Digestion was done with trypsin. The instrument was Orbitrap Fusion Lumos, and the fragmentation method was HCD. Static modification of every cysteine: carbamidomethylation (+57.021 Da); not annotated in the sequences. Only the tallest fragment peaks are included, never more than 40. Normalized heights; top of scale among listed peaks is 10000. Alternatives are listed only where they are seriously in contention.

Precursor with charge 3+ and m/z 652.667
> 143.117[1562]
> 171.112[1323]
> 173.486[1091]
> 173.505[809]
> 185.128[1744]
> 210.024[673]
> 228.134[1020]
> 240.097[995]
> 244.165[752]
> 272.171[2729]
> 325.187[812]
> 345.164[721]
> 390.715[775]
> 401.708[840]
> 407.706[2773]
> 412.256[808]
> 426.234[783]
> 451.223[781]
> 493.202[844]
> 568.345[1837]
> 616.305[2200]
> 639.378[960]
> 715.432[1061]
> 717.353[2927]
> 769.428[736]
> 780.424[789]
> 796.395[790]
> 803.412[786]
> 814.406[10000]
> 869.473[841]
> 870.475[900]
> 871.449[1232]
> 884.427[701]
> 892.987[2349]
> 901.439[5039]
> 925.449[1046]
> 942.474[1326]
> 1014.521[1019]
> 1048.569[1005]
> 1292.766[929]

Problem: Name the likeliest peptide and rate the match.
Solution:
* IALNLEGCALSPTSQEPR | 99%

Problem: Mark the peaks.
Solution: b2 (185.128), LN internal (228.134), y2 (272.171), y7 2+ (407.706), b4 (412.256), y8 2+ (451.223), y5 (616.305), y6 (717.353), y7-H2O (796.395), y7 (814.406), y8 (901.439), b9-NH3 (925.449), b9 (942.474), y9 (1014.521)